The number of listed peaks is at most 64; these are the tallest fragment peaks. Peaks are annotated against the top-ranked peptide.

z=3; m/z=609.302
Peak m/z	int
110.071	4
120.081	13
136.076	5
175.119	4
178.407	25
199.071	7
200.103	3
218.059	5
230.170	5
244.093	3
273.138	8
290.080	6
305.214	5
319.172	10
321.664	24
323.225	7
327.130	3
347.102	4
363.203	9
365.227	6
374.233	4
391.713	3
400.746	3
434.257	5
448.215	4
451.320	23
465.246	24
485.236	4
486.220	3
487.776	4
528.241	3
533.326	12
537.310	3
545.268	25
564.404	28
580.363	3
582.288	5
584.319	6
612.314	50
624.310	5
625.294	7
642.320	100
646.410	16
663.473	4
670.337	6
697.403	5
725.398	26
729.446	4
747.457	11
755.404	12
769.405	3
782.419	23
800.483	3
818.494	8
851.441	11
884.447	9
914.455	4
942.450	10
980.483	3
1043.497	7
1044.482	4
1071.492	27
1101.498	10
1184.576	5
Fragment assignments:
- y1+ +R, 175.119
- y3+ +GS, 319.172
- y4+ +E, 448.215
- y5+ +P, 545.268
- y5++, 273.138
- y6+ +P, 642.320
- y6++, 321.664
- y7+ +L, 755.404
- y8+ +E, 884.447
- y9+ +C(+57.02), 1044.482
- y10+ +G, 1101.498
- b1+ +(+304.21)-C(+57.02), 465.246
- b2+ +F, 612.314
- b3+ +L, 725.398
- b4+ +G, 782.419
- b5+ +C(+57.02), 942.450
- b6+ +E, 1071.492
- b7+ +L, 1184.576
- y5-NH3+, 528.241
- y6-H2O+, 624.310
- y6-NH3+, 625.294
- a2+, 584.319
- a3+, 697.403
- a5+, 914.455
- a6+, 1043.497
- int GC(+57.02), 218.059
- int C(+57.02)E, 290.080
- int GC(+57.02)E, 347.102
- immonium F, 120.081
- intact tag, 305.214
Putative IDs: {"(+304.21)-C(+57.02)FLGC(+57.02)ELPPEGSR": "99%"}
Modifications: a TMTpro tag on the N-terminus, carbamidomethylation on C1 and carbamidomethylation on C5; Chemical formula: C72[13C]7H125N19[15N]2O24S2; Calculated monoisotopic mass: 1824.8823 Da; From protein: Endothelial protein C receptor (PROCR, Q9UNN8); Observed mass: 1824.884 Da; Order not fixed by the main ion series: G11-S12

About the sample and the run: The sample material stems from Homo sapiens. Sample conditions: strain: HCT116; material: cell lysate; extract: soluble fraction after 48-58 °C heat gradient; multiplexed treatments: water control, O-acetyl-ADP-ribose, ADP-ribose, nicotinamide, NAD, AMP (1 mM each). The digesting enzyme was trypsin. How were the spectra acquired? On Orbitrap Fusion Lumos, using HCD.